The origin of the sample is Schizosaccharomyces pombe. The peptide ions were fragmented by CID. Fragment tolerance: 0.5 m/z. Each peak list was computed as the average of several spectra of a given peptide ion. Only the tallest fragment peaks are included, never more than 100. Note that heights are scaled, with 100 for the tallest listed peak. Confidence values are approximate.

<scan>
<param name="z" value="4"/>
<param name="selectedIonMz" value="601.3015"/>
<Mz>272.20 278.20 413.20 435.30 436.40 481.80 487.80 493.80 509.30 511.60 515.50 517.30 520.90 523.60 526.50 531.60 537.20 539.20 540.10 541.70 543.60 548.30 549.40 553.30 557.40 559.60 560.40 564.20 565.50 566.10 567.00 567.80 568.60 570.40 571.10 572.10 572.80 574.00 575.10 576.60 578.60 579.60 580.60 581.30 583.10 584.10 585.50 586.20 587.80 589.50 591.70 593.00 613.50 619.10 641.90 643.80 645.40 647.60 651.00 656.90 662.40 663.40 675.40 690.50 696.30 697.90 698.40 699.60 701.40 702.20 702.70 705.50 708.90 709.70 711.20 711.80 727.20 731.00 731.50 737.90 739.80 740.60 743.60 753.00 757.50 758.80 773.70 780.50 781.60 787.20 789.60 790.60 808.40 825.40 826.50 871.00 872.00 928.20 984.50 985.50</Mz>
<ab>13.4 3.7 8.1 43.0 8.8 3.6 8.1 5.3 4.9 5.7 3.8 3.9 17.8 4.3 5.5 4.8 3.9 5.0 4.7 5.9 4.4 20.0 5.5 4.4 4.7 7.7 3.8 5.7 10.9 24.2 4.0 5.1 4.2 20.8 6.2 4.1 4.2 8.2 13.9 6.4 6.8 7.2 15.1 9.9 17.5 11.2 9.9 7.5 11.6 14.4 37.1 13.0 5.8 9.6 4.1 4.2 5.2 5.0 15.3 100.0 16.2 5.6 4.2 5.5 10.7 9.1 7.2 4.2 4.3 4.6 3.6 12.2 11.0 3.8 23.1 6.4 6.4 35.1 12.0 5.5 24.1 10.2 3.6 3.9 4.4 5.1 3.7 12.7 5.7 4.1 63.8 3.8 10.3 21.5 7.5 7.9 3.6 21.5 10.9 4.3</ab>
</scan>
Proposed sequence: KM[+15.9949]NKPSM[+15.9949]IVGTDGSVYNLYPR - 0.99
Mods: oxidation on M2 and oxidation on M7
Elemental formula: C104H168N28O33S2
Theoretical neutral mass: 2401.1770 Da
Share of listed intensity explained: 43%
Backbone bonds with an ion: 7 of 20
Species: Schizosaccharomyces pombe
Fragment matches: 272.20 y2, 413.20 y6^2, 435.30 y3, 436.40 y3 13C, 548.30 y4, 549.40 y4 13C, 581.30 b16^3, 645.40 y5-NH3, 656.90 b18^3, 662.40 y5, 663.40 y5 13C, 696.30 b13^2, 731.00 b14-H2O^2, 739.80 b14^2, 780.50 b15-H2O^2, 789.60 b15^2, 808.40 y6-NH3, 825.40 y6, 826.50 y6 13C, 928.20 b17^2, 984.50 b18^2